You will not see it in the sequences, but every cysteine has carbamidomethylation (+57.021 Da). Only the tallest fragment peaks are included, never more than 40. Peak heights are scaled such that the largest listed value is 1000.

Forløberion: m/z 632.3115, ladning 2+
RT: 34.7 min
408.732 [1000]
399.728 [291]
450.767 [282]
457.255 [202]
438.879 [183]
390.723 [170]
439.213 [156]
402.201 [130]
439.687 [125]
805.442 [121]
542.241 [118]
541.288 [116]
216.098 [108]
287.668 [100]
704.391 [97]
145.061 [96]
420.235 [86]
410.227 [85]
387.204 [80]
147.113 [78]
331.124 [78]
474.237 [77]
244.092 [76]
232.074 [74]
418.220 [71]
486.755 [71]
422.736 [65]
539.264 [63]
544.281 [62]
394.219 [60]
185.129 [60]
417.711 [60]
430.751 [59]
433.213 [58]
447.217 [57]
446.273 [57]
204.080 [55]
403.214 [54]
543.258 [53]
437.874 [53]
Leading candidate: SGADQTSQAASIK - 0.90
Theoretical neutral mass: 1262.6103 Da
Protein match: S1 motif domain-containing protein (THAPSDRAFT_21235, B8BU42)
Fragment assignments:
408.732 [1000] ?
399.728 [291] ?
450.767 [282] ?
457.255 [202] ?
438.879 [183] ?
390.723 [170] ?
439.213 [156] ?
402.201 [130] ?
439.687 [125] ?
805.442 [121] y8
542.241 [118] ?
541.288 [116] ?
216.098 [108] b3
287.668 [100] ?
704.391 [97] y7
145.061 [96] b2
420.235 [86] ?
410.227 [85] ?
387.204 [80] ?
147.113 [78] y1
331.124 [78] b4
474.237 [77] ?
244.092 [76] ?
232.074 [74] ?
418.220 [71] ?
486.755 [71] ?
422.736 [65] ?
539.264 [63] ?
544.281 [62] ?
394.219 [60] y8-H2O++
185.129 [60] ?
417.711 [60] ?
430.751 [59] ?
433.213 [58] ?
447.217 [57] ?
446.273 [57] ?
204.080 [55] ?
403.214 [54] ?
543.258 [53] ?
437.874 [53] ?

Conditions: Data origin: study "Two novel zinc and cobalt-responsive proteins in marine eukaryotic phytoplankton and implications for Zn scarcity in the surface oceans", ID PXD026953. Proteins were proteolysed with trypsin. The instrument in this experiment was Q Exactive.